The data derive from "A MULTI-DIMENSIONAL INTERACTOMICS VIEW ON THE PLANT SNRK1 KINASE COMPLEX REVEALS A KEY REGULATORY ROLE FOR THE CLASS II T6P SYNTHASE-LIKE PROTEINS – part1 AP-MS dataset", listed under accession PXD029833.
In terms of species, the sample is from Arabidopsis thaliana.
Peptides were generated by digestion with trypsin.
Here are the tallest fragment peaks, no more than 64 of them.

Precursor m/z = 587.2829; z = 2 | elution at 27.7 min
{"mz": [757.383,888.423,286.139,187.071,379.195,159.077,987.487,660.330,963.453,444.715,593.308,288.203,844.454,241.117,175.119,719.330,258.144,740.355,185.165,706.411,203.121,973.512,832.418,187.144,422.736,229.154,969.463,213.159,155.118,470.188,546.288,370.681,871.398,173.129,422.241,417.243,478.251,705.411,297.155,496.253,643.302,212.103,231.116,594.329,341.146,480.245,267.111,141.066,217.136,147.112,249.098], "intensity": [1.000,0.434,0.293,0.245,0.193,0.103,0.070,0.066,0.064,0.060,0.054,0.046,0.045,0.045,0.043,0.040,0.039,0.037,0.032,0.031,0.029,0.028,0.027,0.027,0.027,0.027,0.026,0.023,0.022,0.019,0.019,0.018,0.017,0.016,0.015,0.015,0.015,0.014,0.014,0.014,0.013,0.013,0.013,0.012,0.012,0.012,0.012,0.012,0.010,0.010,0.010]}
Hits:
#1 DAVMPNEELR [99%]
Modified residues: none; Monoisotopic mass: 1172.5496 Da; Error: +1.4 ppm; Explained intensity: 80%; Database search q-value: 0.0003; Order not shown by the fragments: D1-A2
Explained peaks:
a2+: 159.077
y1+: 175.119
b2+: 187.071
VM-CO internal: 203.121
PN internal: 212.103
VM internal: 231.116
a3+: 258.144
b3+: 286.139
y2+: 288.203
PNE internal: 341.146
y6-NH3++: 370.681
y6++: 379.195
y3+: 417.243
y7++: 444.715
PNEE internal: 470.188
y4+: 546.288
y5-NH3+: 643.302
y5+: 660.330
y6-NH3+: 740.355
y6+: 757.383
y7-NH3+: 871.398
y7+: 888.423
y8+: 987.487